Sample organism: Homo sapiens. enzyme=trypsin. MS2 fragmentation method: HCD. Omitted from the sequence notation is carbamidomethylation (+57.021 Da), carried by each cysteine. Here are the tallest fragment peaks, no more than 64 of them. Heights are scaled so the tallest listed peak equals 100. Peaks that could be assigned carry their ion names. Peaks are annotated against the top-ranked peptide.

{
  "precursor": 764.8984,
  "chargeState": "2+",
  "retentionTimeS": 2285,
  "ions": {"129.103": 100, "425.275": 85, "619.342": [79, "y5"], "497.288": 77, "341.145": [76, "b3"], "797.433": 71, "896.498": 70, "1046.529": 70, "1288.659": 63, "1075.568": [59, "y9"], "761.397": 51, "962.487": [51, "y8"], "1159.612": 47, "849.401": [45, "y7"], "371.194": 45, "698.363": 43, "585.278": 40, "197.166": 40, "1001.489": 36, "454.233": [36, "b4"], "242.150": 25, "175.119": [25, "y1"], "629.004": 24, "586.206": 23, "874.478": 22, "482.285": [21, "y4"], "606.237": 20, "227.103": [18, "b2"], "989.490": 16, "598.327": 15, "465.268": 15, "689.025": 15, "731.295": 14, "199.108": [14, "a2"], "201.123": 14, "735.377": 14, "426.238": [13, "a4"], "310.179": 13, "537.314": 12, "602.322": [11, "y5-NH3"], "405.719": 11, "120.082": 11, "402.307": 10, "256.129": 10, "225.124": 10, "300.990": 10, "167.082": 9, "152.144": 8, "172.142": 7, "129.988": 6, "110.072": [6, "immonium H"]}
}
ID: PENILLDDHGHIR
Certainty: almost certain, 99%
Monoisotopic mass: 1527.7794 Da; Precursor error: +1.9 ppm; Backbone bonds with an ion: 8 of 12; Protein match: G protein-coupled receptor kinase 6 (GRK6, P43250); Residues: 314-326; Species: Homo sapiens; Neutral mass: 1527.782 Da